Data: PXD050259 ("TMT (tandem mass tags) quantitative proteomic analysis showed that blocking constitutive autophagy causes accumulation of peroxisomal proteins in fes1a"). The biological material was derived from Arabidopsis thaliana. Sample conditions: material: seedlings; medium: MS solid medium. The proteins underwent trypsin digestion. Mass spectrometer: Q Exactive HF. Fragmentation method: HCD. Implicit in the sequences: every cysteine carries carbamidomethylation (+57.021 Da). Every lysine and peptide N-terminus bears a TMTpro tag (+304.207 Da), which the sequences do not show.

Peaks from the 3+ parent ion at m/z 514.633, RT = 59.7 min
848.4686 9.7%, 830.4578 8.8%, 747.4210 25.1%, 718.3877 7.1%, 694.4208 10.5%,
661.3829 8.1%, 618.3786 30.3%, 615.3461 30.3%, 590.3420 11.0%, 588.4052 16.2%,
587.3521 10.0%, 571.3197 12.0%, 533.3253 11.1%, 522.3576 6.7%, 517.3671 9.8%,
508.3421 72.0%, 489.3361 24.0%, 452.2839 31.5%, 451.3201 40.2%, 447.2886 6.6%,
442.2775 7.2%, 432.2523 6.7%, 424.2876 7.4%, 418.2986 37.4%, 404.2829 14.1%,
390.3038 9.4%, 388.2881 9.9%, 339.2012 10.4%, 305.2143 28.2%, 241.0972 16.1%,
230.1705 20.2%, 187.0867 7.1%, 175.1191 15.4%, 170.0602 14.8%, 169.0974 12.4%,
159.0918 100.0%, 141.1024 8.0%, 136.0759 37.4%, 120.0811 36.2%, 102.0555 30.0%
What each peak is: {"y(1)": 451.3201, "y(2)": 508.3421, "y(3)": 694.4208, "b(1)": 418.2986, "b(2)": 489.3361, "b(3)": 618.3786, "b(4)": 747.4210, "b(5)": 848.4686, "y(3)-17^2+": 339.2012, "b(5)-18": 830.4578, "a(1)": 390.3038, "immonium E": 102.0555, "immonium W": 159.0918, "intact tag": 305.2143}
Best match: LAEETWGK
P(correct): 0.99
Calculated monoisotopic mass: 1540.8746 Da
Share of listed intensity explained: 54%
Bonds covered: 7 of 7
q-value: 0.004
Precursor neutral mass: 1540.877 Da
Stretches of unproven order: none